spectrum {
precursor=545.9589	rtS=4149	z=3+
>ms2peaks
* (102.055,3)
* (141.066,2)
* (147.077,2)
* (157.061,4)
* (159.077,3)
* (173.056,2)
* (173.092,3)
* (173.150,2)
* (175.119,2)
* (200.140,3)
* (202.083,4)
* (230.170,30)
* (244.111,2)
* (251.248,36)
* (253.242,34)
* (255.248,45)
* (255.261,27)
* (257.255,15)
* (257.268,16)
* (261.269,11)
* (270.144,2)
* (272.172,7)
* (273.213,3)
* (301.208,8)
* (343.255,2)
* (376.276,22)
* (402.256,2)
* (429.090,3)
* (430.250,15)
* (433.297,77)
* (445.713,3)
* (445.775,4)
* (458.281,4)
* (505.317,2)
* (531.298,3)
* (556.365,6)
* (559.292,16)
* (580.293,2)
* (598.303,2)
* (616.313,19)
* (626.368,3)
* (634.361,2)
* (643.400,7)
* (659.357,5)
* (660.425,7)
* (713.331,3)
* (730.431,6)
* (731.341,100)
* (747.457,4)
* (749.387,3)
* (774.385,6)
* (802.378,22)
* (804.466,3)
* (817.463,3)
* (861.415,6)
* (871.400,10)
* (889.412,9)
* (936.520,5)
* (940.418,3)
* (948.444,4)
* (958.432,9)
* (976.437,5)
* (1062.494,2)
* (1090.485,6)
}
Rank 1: (tmt)-AEEGDASSNLGK(tmt), probability 99%
Modified residues: a TMT 6/10/11-plex tag on the N-terminus and a TMT 6/10/11-plex tag on K12 | Elemental formula: C62[13C]8H116N16[15N]2O26 | Calculated mass: 1634.8517 Da | Mass error: +1.9 ppm | Protein match: Dimethylglycine dehydrogenase, mitochondrial (A0A3Q2CYX2) | Residues: 38-49 | Observed mass: 1634.855 Da | Peptide ends: one end was not made by the enzyme | Stretches of unproven order: none
Interpreted peaks:
- immonium E, 102.055
- internal AS-H2O, 141.066
- internal AS, 159.077
- internal GD, 173.056
- internal SN, 202.083
- intact tag, 230.170
- a1, 273.213
- b1, 301.208
- y1, 376.276
- a2, 402.256
- b2, 430.250
- y2, 433.297
- a3, 531.298
- b3, 559.292
- b4-H2O, 598.303
- b4, 616.313
- y4-NH3, 643.400
- y4, 660.425
- b5-H2O, 713.331
- y5-NH3, 730.431
- b5, 731.341
- y5, 747.457
- a6, 774.385
- b6, 802.378
- y6-NH3, 817.463
- a7, 861.415
- b7-H2O, 871.400
- b7, 889.412
- a8, 948.444
- b8-H2O, 958.432
- b8, 976.437
- a9, 1062.494
- b9, 1090.485

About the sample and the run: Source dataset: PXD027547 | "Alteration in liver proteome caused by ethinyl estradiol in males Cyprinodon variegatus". Derived from Cyprinodon variegatus. Proteins were proteolysed with trypsin. The measurements were made on LTQ Orbitrap Elite.